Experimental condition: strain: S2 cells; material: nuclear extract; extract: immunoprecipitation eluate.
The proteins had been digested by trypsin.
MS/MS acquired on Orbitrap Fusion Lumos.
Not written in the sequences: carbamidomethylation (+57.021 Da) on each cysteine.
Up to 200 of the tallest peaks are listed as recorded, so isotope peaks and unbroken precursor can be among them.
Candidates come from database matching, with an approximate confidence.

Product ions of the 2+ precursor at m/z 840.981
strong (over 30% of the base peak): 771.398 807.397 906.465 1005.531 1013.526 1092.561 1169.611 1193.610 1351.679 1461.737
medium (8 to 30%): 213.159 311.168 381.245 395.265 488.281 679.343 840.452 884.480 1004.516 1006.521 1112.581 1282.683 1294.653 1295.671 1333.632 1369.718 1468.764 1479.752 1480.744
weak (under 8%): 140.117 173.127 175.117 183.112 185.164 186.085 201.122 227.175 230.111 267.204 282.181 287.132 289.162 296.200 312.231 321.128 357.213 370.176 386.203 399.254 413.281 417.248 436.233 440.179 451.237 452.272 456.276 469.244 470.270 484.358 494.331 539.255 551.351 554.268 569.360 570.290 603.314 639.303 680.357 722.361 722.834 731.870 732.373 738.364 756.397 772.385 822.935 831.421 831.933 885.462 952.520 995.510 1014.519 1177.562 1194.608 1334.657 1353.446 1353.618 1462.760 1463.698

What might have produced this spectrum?
LVVSLGVELPADAAQAK
Match probability: 99%
Lower-ranked matches: none

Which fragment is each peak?
a2 (185.164); y2-17 (201.122); b2 (213.159); internal LPA (282.181); b3 (312.231); internal VSLG (357.213); b4-18 (381.245); y8^2 (386.203); b4 (399.254); y4 (417.248); y5 (488.281); b5-18 (494.331); b6-18 (551.351); b6 (569.360); y6 (603.314); y8 (771.398); y9 (884.480); y10-18 (995.510); y10 (1013.526); y11 (1112.581); y12 (1169.611); y13 (1282.683); y14 (1369.718)

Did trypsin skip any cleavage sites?
No site was missed.

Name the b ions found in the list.
b2, b3, b4 and b6.

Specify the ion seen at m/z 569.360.
At m/z 569.360: b6, corresponding to the first 6 residues (LVVSLG), charge 1+.

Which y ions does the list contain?
y4, y5, y6, y8, y9, y10, y11, y12, y13 and y14.